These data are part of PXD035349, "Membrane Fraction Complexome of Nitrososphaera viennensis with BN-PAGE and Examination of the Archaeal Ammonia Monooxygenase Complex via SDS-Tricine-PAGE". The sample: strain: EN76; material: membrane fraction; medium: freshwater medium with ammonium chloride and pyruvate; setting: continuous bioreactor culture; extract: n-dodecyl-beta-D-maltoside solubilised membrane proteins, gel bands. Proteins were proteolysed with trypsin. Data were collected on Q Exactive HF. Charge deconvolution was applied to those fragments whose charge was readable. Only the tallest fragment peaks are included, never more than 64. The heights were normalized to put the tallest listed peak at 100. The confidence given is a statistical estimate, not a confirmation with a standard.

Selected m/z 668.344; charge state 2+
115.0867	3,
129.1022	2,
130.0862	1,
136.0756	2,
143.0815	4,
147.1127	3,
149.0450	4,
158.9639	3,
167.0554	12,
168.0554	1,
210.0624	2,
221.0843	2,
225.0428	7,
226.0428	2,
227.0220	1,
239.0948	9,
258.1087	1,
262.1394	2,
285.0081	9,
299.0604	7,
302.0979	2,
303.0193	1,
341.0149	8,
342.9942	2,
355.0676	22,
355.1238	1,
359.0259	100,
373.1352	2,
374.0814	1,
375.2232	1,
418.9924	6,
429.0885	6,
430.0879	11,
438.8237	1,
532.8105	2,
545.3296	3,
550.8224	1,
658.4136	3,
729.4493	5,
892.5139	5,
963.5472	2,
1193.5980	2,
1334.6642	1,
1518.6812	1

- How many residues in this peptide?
  Its length is 13 residues.

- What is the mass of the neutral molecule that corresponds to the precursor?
  The expression (m/z − 1.00728) × 2 evaluates to 1334.673 Da.

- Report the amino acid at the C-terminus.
  Lysine, i.e. K.

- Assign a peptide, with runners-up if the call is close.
  AADDAYALGLLDK
ID confidence: 99%

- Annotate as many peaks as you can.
  y1 147.11 | y2 262.14 | y3 375.22 | y5 545.33 | y6 658.41 | y7 729.45 | y8 892.51 | y9 963.55 | y11 1193.60 | b2 143.08 | b3 258.11 | b4 373.14 | y1-H2O 129.10 | y1-NH3 130.09 | b4-H2O 355.12 | a2 115.09 | immonium Y 136.08

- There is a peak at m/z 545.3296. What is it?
  The ion y5 accounts for m/z 545.3296: the last 5 residues (GLLDK), charge 1+.